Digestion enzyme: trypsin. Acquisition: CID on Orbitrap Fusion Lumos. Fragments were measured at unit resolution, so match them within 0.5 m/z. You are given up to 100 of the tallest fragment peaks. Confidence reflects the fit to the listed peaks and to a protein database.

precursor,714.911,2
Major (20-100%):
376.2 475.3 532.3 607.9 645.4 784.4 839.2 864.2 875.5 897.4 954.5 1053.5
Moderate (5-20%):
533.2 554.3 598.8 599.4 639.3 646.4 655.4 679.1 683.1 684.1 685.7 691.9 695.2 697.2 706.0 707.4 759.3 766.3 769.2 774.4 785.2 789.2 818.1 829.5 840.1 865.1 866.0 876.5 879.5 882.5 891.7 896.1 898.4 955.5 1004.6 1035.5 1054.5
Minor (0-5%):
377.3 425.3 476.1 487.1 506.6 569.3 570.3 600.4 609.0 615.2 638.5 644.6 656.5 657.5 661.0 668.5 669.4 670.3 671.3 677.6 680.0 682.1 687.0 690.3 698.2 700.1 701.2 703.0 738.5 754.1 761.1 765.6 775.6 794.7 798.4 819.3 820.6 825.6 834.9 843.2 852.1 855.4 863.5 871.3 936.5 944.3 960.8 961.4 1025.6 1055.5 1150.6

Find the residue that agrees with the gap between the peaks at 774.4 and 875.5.
The interval measures 101.1 and matches threonine (T), residue mass 101.0.

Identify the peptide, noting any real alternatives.
VDPLETELGVK[+229.1629], probability 0.99

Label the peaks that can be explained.
607.9 y9^2, 532.3 y3, 376.2 y1, 897.4 b8, 1053.5 b10, 645.4 y4, 475.3 y2, 954.5 b9, 875.5 y6, 784.4 b7, 706.0 p-H2O^2, 554.3 b5, 1054.5 b10 M+1, 898.4 b8 M+1, 646.4 y4 M+1, 774.4 y5, 533.2 y3 M+1, 655.4 b6, 1004.6 y7, 955.5 b9 M+1, 766.3 b7-H2O, 1035.5 b10-H2O, 876.5 y6 M+1, 879.5 b8-H2O, 785.2 b7 M+1, 936.5 b9-H2O, 377.3 y1 M+1, 656.5 b6 M+1, 775.6 y5 M+1, 425.3 b4